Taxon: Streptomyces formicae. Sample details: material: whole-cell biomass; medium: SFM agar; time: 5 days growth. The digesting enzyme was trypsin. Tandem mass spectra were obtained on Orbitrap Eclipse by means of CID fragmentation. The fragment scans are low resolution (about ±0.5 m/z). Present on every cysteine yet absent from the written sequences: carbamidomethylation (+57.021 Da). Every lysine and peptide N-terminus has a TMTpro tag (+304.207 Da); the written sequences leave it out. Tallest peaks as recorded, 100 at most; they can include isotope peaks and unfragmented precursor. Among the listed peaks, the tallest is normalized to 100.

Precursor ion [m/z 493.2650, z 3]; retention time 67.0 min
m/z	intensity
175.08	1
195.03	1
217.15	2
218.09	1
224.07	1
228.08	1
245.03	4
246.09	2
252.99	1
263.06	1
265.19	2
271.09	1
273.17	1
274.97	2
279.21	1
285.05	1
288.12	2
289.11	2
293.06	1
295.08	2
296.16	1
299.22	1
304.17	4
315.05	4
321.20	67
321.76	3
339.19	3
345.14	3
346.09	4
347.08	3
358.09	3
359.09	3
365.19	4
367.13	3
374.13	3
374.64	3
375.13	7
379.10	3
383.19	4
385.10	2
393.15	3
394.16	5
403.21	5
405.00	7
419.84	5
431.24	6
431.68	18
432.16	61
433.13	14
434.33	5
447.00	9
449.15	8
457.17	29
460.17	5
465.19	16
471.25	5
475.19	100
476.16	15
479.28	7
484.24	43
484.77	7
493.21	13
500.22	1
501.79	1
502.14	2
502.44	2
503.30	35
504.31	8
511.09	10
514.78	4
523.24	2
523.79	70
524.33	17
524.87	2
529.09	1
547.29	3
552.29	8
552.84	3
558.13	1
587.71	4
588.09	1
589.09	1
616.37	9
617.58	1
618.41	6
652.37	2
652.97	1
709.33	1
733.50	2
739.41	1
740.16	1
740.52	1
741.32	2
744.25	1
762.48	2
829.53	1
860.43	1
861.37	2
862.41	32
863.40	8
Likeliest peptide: ELADELAGAER
Confidence: near certain
Modified residues: only the fixed ones
Precursor mass error: -0.9 ppm
Explained intensity: 40%
Neutral mass: 1476.773 Da
Order not fixed by the main ion series: E1-L2, E10-R11
Ion assignments:
304.17	y2
358.09	y3-NH3
375.13	y3
431.68	b5++
432.16	y4
433.13	y4 13C
457.17	y9-H2O++
503.30	y5
504.31	y5 13C
523.79	b7++
547.29	b2
552.29	b8++
616.37	y6
618.41	b3
733.50	b4
862.41	b5
863.40	b5 13C